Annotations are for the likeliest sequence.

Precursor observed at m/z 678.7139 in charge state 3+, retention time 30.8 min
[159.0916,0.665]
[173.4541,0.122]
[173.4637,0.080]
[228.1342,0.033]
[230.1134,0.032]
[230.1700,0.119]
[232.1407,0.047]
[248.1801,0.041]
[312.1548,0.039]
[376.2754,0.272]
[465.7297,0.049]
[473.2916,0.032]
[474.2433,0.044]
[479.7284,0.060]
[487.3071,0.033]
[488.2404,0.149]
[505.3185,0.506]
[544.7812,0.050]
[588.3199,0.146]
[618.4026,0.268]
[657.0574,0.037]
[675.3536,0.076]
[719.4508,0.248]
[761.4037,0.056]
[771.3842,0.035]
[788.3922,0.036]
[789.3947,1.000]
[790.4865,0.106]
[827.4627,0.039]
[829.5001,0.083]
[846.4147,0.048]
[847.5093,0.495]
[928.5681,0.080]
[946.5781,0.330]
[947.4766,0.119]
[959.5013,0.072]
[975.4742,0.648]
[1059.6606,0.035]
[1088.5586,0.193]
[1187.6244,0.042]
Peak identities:
ion	m/z
y1	376.2754
y2	505.3185
y3	618.4026
y4	719.4508
y5	790.4865
y6	847.5093
y7	946.5781
y8	1059.6606
b3	473.2916
b4	588.3199
b5	675.3536
b6	789.3947
b7	975.4742
b8	1088.5586
b9	1187.6244
y2-H2O	487.3071
y6-H2O	829.5001
y7-H2O	928.5681
b6-H2O	771.3842
a6	761.4037
a7	947.4766
int VGA	228.1342
int GAT	230.1134
imm. W	159.0916
intact tag	230.1700
Possible peptides:
  [TMT6plex]-GSVDSNWIVGATLEK[TMT6plex] (very high, 99%)
Modified residues: a TMT 6/10/11-plex tag on the N-terminus and a TMT 6/10/11-plex tag on K15; Molecular formula: C85[13C]8H150N20[15N]2O28; Calculated mass: 2033.1199 Da; Cleavages seen: 12 of 14; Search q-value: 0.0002; Taxon: Homo sapiens; Measured neutral mass: 2033.120 Da

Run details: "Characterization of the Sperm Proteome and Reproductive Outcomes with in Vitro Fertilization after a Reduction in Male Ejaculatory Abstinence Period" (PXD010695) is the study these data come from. Origin (species): Homo sapiens. For digestion, trypsin was used. Instrument: Orbitrap Fusion, HCD.